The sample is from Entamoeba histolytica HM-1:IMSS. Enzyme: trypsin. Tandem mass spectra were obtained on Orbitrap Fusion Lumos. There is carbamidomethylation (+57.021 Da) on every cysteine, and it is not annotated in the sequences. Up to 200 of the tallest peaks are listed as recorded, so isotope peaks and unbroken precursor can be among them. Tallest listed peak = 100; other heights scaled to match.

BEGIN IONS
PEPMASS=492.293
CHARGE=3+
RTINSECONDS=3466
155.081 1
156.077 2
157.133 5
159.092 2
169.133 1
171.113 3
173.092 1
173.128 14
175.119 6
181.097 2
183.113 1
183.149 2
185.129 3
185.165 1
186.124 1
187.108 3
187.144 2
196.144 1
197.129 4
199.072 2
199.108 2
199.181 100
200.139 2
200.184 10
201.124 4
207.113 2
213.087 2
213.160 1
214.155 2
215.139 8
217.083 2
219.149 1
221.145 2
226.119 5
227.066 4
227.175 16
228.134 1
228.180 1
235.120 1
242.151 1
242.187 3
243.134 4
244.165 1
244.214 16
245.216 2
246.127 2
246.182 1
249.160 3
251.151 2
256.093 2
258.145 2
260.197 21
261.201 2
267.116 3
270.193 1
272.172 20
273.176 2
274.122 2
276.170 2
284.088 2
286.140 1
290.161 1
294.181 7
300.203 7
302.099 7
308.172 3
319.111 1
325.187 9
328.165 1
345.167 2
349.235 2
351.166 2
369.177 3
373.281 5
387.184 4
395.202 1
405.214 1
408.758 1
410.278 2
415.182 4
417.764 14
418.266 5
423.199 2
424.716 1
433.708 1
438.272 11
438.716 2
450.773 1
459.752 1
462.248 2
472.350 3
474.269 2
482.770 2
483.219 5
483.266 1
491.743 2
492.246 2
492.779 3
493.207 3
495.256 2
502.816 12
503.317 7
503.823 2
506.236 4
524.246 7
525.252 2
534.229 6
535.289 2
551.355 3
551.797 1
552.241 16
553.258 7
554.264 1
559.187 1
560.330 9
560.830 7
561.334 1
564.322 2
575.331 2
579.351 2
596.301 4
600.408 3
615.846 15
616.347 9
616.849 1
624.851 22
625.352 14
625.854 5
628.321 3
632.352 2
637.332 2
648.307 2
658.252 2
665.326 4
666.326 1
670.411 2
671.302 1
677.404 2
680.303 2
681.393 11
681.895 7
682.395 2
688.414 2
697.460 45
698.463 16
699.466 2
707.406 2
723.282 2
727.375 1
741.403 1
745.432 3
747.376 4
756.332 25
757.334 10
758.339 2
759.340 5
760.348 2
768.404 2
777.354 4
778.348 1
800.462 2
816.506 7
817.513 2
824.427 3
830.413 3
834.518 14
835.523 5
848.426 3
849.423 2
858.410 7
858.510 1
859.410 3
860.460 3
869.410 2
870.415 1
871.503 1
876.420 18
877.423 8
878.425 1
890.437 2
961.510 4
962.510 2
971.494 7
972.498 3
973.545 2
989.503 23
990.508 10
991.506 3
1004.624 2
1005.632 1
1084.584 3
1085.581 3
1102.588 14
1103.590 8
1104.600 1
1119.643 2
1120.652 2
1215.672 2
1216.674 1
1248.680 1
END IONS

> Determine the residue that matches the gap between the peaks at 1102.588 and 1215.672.
The spacing of 113.084 matches leucine or isoleucine (L/I), whose residue mass is 113.084.

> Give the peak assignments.
171.113 GI internal, 185.165 VI-CO internal, 187.144 y3^2+, 199.181 a2, 200.139 QV-CO internal, 200.184 a2 isotope, 213.160 VI internal, 215.139 IE-CO internal, 226.119 PQ internal, 227.175 b2, 228.134 QV internal, 228.180 b2 isotope, 235.120 HP internal, 242.187 y2-H2O, 243.134 IE internal, 251.151 IH internal, 260.197 y2, 261.201 y2 isotope, 284.088 EDG-H2O internal, 286.140 DGI internal, 302.099 EDG internal, 308.172 GIH internal, 325.187 PQV internal, 349.235 y6^2+, 373.281 y3, 415.182 IEDG internal, 417.764 y7^2+, 418.266 y7^2+ isotope, 423.199 DGIH internal, 438.272 PQVI internal, 462.248 HPQV internal, 472.350 y4, 502.816 y9^2+, 503.317 y9^2+ isotope, 503.823 y9^2+ 2nd isotope, 551.355 PQVII internal, 551.797 b10^2+, 560.330 y10^2+, 560.830 y10^2+ isotope, 561.334 y10^2+ 2nd isotope, 600.408 y5, 615.846 y11-H2O^2+, 616.347 y11-H2O^2+ isotope, 616.849 y11-H2O^2+ 2nd isotope, 624.851 y11^2+, 625.352 y11^2+ isotope, 625.854 y11^2+ 2nd isotope, 681.393 y12^2+, 681.895 y12^2+ isotope, 682.395 y12^2+ 2nd isotope, 697.460 y6, 698.463 y6 isotope, 699.466 y6 2nd isotope, 834.518 y7, 835.523 y7 isotope, 1004.624 y9, 1005.632 y9 isotope, 1084.584 b10-H2O, 1085.581 b10-H2O isotope, 1102.588 b10, 1103.590 b10 isotope, 1104.600 b10 2nd isotope, 1119.643 y10, 1120.652 y10 isotope, 1215.672 b11, 1216.674 b11 isotope

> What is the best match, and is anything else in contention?
LIEDGIHPQVIIK [very high]